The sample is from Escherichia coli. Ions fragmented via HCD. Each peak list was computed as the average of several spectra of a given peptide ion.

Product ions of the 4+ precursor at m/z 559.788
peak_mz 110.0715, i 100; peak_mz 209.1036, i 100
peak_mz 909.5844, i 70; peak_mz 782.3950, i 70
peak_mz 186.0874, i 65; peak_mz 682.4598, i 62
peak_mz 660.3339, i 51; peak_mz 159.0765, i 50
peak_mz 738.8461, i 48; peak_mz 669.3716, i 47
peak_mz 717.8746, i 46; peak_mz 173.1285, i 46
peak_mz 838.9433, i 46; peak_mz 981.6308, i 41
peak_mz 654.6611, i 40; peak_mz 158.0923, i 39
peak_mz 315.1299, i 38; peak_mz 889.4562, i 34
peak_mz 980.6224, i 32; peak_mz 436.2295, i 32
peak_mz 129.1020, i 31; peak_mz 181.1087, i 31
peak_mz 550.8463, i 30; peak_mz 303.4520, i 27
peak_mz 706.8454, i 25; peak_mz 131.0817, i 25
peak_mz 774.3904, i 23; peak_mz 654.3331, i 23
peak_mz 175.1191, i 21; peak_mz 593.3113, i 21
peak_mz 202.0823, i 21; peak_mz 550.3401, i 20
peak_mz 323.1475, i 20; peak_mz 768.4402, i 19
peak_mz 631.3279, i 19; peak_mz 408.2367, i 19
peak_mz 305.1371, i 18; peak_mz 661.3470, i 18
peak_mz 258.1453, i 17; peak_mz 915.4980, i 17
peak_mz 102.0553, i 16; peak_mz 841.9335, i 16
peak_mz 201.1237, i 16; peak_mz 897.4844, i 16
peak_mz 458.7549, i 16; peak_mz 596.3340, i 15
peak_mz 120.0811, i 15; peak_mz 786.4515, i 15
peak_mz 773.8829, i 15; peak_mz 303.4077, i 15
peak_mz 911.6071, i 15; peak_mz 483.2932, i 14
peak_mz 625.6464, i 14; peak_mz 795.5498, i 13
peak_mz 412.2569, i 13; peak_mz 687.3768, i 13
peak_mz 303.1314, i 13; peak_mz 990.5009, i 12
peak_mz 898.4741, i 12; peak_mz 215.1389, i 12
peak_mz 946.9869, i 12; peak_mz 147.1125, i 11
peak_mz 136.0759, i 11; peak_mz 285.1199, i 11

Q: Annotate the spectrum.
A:
- 102.0553: immonium E
- 120.0811: immonium F
- 131.0817: a2
- 158.0923: y1-NH3
- 159.0765: b2
- 175.1191: y1
- 258.1453: b3
- 285.1199: internal SNT-H2O
- 303.1314: internal SNT
- 458.7549: y8++
- 593.3113: y15+++
- 596.3340: y10++
- 631.3279: y16+++
- 660.3339: y17+++
- 717.8746: y12++
- 773.8829: y13-NH3++
- 774.3904: y13-NH3++ isotope
- 782.3950: y13++
- 838.9433: y14++
- 889.4562: y15++
- 898.4741: y8-H2O

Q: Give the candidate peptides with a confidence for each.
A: TGVSNTLENEFKGRASELQR
ID confidence: near certain

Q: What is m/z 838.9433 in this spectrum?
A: The signal at m/z 838.9433 corresponds to y14++, namely the last 14 residues (LENEFKGRASELQR), charge 2+.